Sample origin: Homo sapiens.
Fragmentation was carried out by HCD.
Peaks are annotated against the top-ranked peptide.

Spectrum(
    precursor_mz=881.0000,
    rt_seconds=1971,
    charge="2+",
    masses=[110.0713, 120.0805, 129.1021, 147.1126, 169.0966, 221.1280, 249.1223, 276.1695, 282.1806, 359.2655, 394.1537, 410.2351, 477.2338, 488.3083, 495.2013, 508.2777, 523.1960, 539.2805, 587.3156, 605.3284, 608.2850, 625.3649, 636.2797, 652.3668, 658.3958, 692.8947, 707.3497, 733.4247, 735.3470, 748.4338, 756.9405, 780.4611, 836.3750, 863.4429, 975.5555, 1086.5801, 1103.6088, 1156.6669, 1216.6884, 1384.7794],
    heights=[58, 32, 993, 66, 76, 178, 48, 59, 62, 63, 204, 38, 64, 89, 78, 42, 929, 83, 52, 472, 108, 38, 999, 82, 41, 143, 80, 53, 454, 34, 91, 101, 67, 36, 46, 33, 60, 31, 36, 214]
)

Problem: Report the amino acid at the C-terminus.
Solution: It is lysine (K).

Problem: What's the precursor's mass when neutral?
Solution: 1759.985 Da, where the mass equals 2 times (m/z − 1.00728).

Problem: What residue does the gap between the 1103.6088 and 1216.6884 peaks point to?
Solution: Peak-to-peak difference 113.0796; matches leucine or isoleucine (L/I), residue mass 113.0841.

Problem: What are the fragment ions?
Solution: 147.1126 (y1 +K); 508.2777 (y4 +PTY); 605.3284 (y5 +P); 733.4247 (y6 +K); 975.5555 (y8 +EL); 1103.6088 (y9 +Q); 1216.6884 (y10 +I); 1384.7794 (y12 +PA); 692.8947 (y12++); 756.9405 (y13++ +K); 249.1223 (b2 +TF); 658.3958 (b6); 1156.6669 (b10); 129.1021 (y1-H2O); 587.3156 (y5-H2O); 1086.5801 (y9-NH3); 748.4338 (y13-NH3++); 221.1280 (a2); 282.1806 (internal-PAI); 539.2805 (internal-PAIQE); 652.3668 (internal-PAIQEL); 120.0805 (imm F)

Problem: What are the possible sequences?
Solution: TFKPAIQELKPPTYK (confidence 99%)

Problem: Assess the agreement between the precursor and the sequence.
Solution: theoretical_mz=881.0009; error=-1.0 ppm.

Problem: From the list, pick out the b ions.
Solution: b2, b6 and b10.

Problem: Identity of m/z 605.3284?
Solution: You are looking at y5 at m/z 605.3284, which corresponds to the last 5 residues (PPTYK), charge 1+.

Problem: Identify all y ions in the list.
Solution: y1, y4, y5, y6, y8, y9, y10, y12 and y13.